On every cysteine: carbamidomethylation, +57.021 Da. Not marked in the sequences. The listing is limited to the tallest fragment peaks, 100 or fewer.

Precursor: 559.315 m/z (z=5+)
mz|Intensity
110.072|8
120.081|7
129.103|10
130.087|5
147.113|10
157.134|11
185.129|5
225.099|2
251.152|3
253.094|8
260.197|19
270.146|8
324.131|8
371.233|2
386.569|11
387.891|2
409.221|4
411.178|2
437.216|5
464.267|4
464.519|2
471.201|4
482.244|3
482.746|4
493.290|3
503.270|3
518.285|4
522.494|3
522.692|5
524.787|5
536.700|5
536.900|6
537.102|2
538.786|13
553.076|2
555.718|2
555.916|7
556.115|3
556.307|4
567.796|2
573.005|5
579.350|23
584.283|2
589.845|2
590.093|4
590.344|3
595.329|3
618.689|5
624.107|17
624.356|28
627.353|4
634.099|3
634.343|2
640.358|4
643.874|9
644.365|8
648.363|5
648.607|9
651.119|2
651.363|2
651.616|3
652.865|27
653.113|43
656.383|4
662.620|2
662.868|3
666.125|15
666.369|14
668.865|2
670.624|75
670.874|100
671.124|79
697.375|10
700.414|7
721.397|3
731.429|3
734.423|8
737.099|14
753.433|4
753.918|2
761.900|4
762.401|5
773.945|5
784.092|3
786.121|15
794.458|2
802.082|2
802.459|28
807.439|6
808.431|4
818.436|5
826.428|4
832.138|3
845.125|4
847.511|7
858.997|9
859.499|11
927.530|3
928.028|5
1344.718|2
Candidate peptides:
1. LADHFGGKLHLGFIEIREKLEELK (99%)
PTMs: none | Molecular formula: C129H206N34O35 | Calculated mass: 2791.5385 Da | Matched intensity: 37% | Bonds covered: 16 of 23 | From protein: Putative RNA-binding protein Luc7-like 2 (LUC7L2, Q9Y383) | Taxon: Homo sapiens
Matched peaks:
mz,ion
110.072,Imm-H
120.081,Imm-F
129.103,y1-H2O
130.087,y1-NH3
147.113,y1
157.134,a2
185.129,b2
260.197,y2
324.131,int. ADH
371.233,y3-H2O
386.569,y9(3+)
409.221,a4
437.216,b4
471.201,int. ADHF
518.285,y4
522.494,y22(5+)
522.692,y22(5+) iso1
536.700,y23(5+)
536.900,y23(5+) iso1
537.102,y23(5+) iso2
538.786,b10(2+)
555.718,precursor-H2O(5+)
555.916,precursor-NH3(5+)
556.115,precursor-NH3(5+) iso1
573.005,y14(3+)
579.350,y9(2+)
584.283,b5
595.329,b11(2+)
618.689,y15(3+)
643.874,y10(2+)
656.383,y16(3+)
697.375,b13(2+)
700.414,y11(2+)
721.397,b19(3+)
737.099,y19(3+)
753.918,b14(2+)
773.945,y12(2+)
786.121,y20(3+)
802.459,y13(2+)
818.436,b15(2+)
826.428,b8
845.125,b22(3+)
858.997,y14(2+)
859.499,y14(2+) iso1
927.530,y15(2+)
928.028,y15(2+) iso1

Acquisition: Biological source: Homo sapiens. Enzyme: trypsin. Fragmentation technique: HCD.